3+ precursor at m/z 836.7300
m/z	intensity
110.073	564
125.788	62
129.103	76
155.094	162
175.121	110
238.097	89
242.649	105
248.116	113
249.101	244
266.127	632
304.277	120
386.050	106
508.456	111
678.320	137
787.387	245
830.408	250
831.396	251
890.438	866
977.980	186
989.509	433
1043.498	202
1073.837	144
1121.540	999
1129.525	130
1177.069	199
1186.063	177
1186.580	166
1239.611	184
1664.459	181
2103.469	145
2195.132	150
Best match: HQGVMVGMGQKDSYVGDEAQSKR via the M+1 peak
Confidence: 90%
Runners-up: -
Formula: C103H167N33O36S2
Monoisotopic mass: 2506.1693 Da
Share of listed intensity explained: 68%
Peak labels:
110.073	564	immonium H
125.788	62	?
129.103	76	?
155.094	162	?
175.121	110	y1
238.097	89	?
242.649	105	?
248.116	113	b2-H2O
249.101	244	b2-NH3
266.127	632	b2
304.277	120	?
386.050	106	?
508.456	111	?
678.320	137	b13 2+
787.387	245	?
830.408	250	precursor-H2O 3+
831.396	251	?
890.438	866	y8
977.980	186	y18 2+
989.509	433	y9
1043.498	202	y19 2+
1073.837	144	?
1121.540	999	y21 2+
1129.525	130	?
1177.069	199	y22-NH3 2+
1186.063	177	?
1186.580	166	?
1239.611	184	y11
1664.459	181	?
2103.469	145	?
2195.132	150	?

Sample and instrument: Organism(s): Homo sapiens. Peptides were generated by digestion with trypsin. The spectra were recorded with HCD fragmentation.